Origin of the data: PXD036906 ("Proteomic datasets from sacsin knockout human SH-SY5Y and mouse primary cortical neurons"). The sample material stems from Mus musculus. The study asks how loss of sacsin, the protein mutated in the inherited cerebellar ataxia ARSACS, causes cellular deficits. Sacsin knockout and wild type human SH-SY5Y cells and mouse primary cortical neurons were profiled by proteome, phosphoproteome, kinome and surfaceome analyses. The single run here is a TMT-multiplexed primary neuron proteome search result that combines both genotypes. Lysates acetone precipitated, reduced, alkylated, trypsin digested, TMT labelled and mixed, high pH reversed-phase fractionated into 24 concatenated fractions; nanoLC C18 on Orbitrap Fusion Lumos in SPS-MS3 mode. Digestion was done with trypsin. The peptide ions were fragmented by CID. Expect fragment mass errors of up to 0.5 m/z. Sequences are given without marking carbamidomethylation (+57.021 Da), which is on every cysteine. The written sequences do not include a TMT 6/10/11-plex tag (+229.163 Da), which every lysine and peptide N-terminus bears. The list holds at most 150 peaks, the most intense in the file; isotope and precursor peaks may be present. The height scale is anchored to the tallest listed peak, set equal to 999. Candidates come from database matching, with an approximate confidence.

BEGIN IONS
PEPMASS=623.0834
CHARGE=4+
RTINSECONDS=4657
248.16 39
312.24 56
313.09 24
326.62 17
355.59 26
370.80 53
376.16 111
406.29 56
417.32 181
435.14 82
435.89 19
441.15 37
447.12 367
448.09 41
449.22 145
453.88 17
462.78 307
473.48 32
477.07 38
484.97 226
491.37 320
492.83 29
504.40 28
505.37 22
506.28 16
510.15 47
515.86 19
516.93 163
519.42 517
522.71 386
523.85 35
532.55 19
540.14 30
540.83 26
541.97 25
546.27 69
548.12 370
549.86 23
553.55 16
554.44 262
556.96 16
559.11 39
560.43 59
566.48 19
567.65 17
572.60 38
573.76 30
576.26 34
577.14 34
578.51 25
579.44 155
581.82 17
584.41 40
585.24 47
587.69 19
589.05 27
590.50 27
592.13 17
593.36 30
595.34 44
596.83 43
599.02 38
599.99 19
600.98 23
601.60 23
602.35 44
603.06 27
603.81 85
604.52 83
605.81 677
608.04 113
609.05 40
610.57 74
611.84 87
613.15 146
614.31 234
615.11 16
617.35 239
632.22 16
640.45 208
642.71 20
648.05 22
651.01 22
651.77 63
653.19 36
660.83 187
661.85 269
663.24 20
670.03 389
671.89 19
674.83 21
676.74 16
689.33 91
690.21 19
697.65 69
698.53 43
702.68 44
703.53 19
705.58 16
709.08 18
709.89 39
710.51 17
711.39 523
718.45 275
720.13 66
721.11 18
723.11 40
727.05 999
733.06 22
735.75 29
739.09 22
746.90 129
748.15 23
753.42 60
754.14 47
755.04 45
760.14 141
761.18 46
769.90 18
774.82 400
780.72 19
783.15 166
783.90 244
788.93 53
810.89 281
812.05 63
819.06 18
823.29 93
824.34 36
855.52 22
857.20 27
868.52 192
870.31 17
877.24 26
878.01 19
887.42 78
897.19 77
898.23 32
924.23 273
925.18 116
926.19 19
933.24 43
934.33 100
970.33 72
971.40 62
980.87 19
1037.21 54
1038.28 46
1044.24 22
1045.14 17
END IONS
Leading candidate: EYECILNQDLLEHVQK
ID confidence: 99%
Modified residues: only the fixed ones
Elemental formula: C104[13C]8H179N25[15N]2O34S
Precursor error: +0.3 ppm
Bond coverage: 7 of 15
Protein match: Guanine nucleotide exchange factor DBS (Mcf2l, Q64096)
Neutral mass: 2488.304 Da
Residues whose order the peaks leave open: E1-I5, E12-Q15
Peak labels: y_1 = 376.16; y_5^2 = 435.14; y_9^3 = 447.12; b_5^2 = 462.78; y_10^3 = 484.97; y_11^3 = 522.71; y_7^2 = 548.12; y_8^2 = 605.81; b_8^2 = 640.45; y_9-H2O^2 = 660.83; y_9^2 = 670.03; y_10^2 = 727.05; y_11^2 = 783.90; b_11^2 = 810.89; b_5 = 924.23; b_5 M+1 = 925.18